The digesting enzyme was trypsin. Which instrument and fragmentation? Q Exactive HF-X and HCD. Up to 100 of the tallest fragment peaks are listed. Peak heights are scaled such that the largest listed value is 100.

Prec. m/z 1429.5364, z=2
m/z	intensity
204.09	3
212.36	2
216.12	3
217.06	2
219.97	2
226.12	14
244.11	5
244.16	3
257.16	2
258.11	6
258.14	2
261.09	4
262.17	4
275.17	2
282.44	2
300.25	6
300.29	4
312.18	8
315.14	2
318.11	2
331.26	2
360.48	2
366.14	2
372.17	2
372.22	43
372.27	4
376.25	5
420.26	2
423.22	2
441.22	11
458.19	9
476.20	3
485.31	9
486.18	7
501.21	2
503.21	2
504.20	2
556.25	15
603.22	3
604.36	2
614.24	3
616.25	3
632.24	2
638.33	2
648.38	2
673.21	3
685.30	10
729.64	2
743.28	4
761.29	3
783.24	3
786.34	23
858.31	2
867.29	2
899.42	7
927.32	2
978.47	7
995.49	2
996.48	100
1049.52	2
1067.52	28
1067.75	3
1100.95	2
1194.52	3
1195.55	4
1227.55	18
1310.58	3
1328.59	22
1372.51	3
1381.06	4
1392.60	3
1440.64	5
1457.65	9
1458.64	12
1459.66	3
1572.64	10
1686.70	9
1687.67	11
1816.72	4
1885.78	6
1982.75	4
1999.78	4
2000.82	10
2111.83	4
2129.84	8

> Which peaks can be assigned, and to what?
y2 +MR(+6.02) (312.18); y3 +E (441.22); y4 +D (556.25); y5 +E (685.30); y6 +T (786.34); y7 +L (899.42); y8 +P (996.48); y9 +A (1067.52); y10 +C(+57.02) (1227.55); y11 +T (1328.59); y12 +E (1457.65); y13 +D (1572.64); y14 +N (1686.70); y16 +S(+79.97)E (1982.75); b2 +EM (261.09); b3 +G (318.11); b4 +W (504.20); b5 +Q (632.24); b6 +E (761.29); y3-H2O (423.22); y8-H2O (978.47); y9-H2O (1049.52); y11-H2O (1310.58); y17-H3PO4 (1999.78); b4-H2O (486.18); b5-H2O (614.24); b6-H2O (743.28); b7-H2O (858.31); a4 (476.20); int GW-CO (216.12); int GW (244.11); int QE (258.11); int WQ (315.14); int GWQ (372.17); int GWQE (501.21)

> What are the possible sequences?
EMGWQEDS(+79.97)ENDETC(+57.02)APLTEDEMR(+6.02), near certain